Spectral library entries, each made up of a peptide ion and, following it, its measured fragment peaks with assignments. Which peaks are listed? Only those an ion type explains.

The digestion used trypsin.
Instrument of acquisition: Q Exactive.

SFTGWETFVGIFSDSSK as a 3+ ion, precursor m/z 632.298
-----
147.113; 14 [y1]
159.091; 37 [imm. W]
207.113; 53 [a2]
234.145; 6 [y2]
235.109; 12 [b2]
321.177; 9 [y3]
436.205; 10 [y4]
523.239; 36 [y5]
783.384; 13 [y7]
840.413; 100 [y8]
939.481; 23 [y9]
-----
Certainty: secure, 99%

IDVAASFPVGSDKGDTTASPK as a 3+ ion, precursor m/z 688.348
-----
143.118; 5 [int. VA-CO]
147.114; 6 [y1]
169.134; 5 [int. PV-CO]
171.113; 9 [int. VA]
187.108; 5 [int. DV-CO]
197.130; 4 [int. PV]
201.124; 17 [a2]
212.103; 3 [int. AAS-H2O]
215.103; 6 [int. DV]
226.155; 3 [y2-H2O]
229.119; 46 [b2]
230.115; 7 [int. AAS]
242.151; 3 [int. VAA]
244.167; 30 [y2]
286.141; 13 [int. DVA]
300.193; 3 [a3]
328.188; 23 [b3]
357.180; 7 [int. DVAA]
377.185; 2 [int. AASF]
399.226; 5 [b4]
456.215; 4 [int. PVGSD]
573.283; 3 [y12-H2O^2]
582.285; 8 [y12^2]
584.310; 2 [int. PVGSDK]
604.332; 7 [y6]
631.819; 3 [y13^2]
671.341; 12 [y14-H2O^2]
680.345; 100 [y14^2]
744.878; 4 [y15-H2O^2]
753.880; 31 [y15^2]
776.384; 7 [y8]
788.389; 4 [y16-H2O^2]
797.396; 35 [y16^2]
823.912; 6 [y17-H2O^2]
832.915; 52 [y17^2]
859.427; 5 [y18-H2O^2]
868.434; 51 [y18^2]
904.473; 7 [y9]
908.964; 3 [y19-H2O^2]
917.968; 19 [y19^2]
975.482; 16 [y20^2]
1106.540; 6 [y11]
1163.559; 22 [y12]
1262.627; 8 [y13]
1341.660; 3 [y14-H2O]
1359.684; 44 [y14]
1506.761; 3 [y15]
-----
Certainty: secure, 99%

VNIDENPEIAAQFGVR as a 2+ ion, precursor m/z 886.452
-----
175.119; 9 [y1]
186.125; 2 [a2]
197.093; 8 [b2-NH3]
200.141; 4 [int. NI-CO]
214.119; 50 [b2]
228.135; 4 [int. NI]
229.119; 7 [int. ID]
245.078; 3 [int. DE]
327.204; 4 [b3]
331.210; 4 [y3]
343.162; 7 [int. NID]
358.162; 2 [int. IDE]
359.122; 7 [int. DEN]
442.233; 2 [b4]
472.204; 4 [int. NIDE]
478.282; 4 [y4]
571.278; 3 [b5]
606.340; 4 [y5]
668.297; 3 [b6-NH3]
677.377; 13 [y6]
685.321; 8 [b6]
748.413; 30 [y7]
861.501; 12 [y8]
990.541; 4 [y9]
1087.594; 100 [y10]
1201.639; 25 [y11]
1330.685; 10 [y12]
1445.708; 18 [y13]
1558.788; 3 [y14]
-----
Certainty: secure, 98%

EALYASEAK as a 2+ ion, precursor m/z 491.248
-----
84.046; 5 [imm. E-H2O]
84.082; 7 [imm. K-NH3]
86.097; 100 [imm. L/I]
101.108; 1 [imm. K]
102.056; 13 [a1]
129.103; 14 [y1-H2O]
130.087; 5 [y1-NH3]
136.076; 90 [imm. Y]
147.113; 14 [y1]
157.135; 5 [int. AL-CO]
159.077; 3 [int. AS]
173.093; 33 [a2]
183.077; 17 [b2-H2O]
185.130; 1 [int. AL]
200.141; 4 [y2-H2O]
201.088; 37 [b2]
207.114; 4 [int. YA-CO]
217.083; 2 [int. SE]
218.151; 27 [y2]
235.110; 5 [int. YA]
249.161; 14 [int. LY-CO]
270.110; 3 [int. ASE-H2O]
277.156; 3 [int. LY]
288.120; 8 [int. ASE]
296.162; 6 [b3-H2O]
314.173; 3 [b3]
329.183; 7 [y3-H2O]
334.669; 5 [y6^2]
347.194; 4 [y3]
359.158; 4 [int. ASEA]
434.228; 27 [y4]
451.187; 3 [int. YASE]
459.231; 1 [b4-H2O]
487.251; 3 [y5-H2O]
505.265; 62 [y5]
650.315; 1 [y6-H2O]
668.327; 51 [y6]
781.419; 16 [y7]
852.451; 1 [y8]
-----
Certainty: secure, 99%

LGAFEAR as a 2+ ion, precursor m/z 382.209
-----
84.045; 2 [imm. E-H2O]
86.097; 100 [imm. L/I]
101.072; 2 [int. GA-CO]
120.082; 24 [imm. F]
129.067; 1 [int. GA]
143.119; 8 [a2]
158.094; 2 [y1-NH3]
171.114; 21 [b2]
175.120; 7 [y1]
191.119; 4 [int. AF-CO]
219.114; 2 [int. AF]
229.131; 2 [y2-NH3]
242.151; 4 [b3]
246.157; 16 [y2]
261.639; 2 [y4^2]
375.201; 9 [y3]
522.271; 11 [y4]
593.307; 14 [y5]
650.330; 38 [y6]
-----
Certainty: secure, 99%

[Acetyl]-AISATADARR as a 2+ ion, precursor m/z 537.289
-----
86.098; 100 [imm. L/I]
112.088; 7 [imm. R-NH3]
114.056; 3 [b1]
175.120; 28 [y1]
227.140; 23 [b2]
242.116; 1 [int. SAT-H2O]
260.126; 1 [int. SAT]
294.666; 1 [y5^2]
296.162; 15 [b3-H2O]
314.172; 8 [b3]
345.191; 9 [y6^2]
367.201; 12 [b4-H2O]
380.710; 6 [y7^2]
385.235; 1 [y3-NH3]
402.260; 20 [y3]
415.219; 1 [y8-H2O^2]
424.226; 19 [y8^2]
468.250; 1 [b5-H2O]
471.765; 3 [y9-H2O^2]
480.768; 17 [y9^2]
486.262; 4 [b5]
500.263; 3 [y4-NH3]
517.287; 4 [y4]
528.287; 24 [parent-H2O^2]
539.286; 1 [b6-H2O]
570.313; 1 [y5-H2O]
571.299; 6 [y5-NH3]
588.327; 4 [y5]
671.362; 4 [y6-H2O]
672.348; 11 [y6-NH3]
689.377; 7 [y6]
742.399; 3 [y7-H2O]
743.384; 8 [y7-NH3]
760.410; 4 [y7]
829.431; 9 [y8-H2O]
830.420; 15 [y8-NH3]
847.446; 10 [y8]
899.461; 6 [b9]
-----
Certainty: secure, 99%